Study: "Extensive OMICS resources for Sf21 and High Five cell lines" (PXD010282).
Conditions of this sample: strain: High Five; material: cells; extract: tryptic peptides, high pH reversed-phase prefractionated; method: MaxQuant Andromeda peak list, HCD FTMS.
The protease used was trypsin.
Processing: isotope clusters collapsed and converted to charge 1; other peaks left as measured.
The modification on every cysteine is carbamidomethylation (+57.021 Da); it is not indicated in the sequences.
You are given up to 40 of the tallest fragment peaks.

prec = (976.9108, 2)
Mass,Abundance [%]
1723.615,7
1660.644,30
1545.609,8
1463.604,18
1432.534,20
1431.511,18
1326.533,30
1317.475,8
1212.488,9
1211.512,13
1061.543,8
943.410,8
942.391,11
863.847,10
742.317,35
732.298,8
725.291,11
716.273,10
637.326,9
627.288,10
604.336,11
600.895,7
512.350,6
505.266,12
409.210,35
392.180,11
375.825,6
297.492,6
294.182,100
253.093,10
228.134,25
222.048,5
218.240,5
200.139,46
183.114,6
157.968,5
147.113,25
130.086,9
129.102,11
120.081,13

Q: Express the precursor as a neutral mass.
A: 1951.807 Da [(m/z − 1.00728) × 2].

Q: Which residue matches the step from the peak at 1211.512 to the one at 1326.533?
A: Between the peaks lies a gap of 115.021, matching aspartate (D), for which the residue mass is 115.027.

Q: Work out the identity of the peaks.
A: y2 294.182 | a2 200.139 | b6 742.317 | y3 409.210 | y12 1326.533 | b2 228.134 | y1 147.113 | b13 1431.511 | y13 1463.604 | Imm-F 120.081 | y11 1211.512 | y4-NH3 505.266 | y1-H2O 129.102 | b6-NH3 725.291 | b8 942.391 | y3-NH3 392.180 | b13^2 716.273 | int. DH 253.093 | b5 627.288 | y1-NH3 130.086 | y5 637.326 | y13^2 732.298

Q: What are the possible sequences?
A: NLFDHDAEGSDDDIDFK (very high)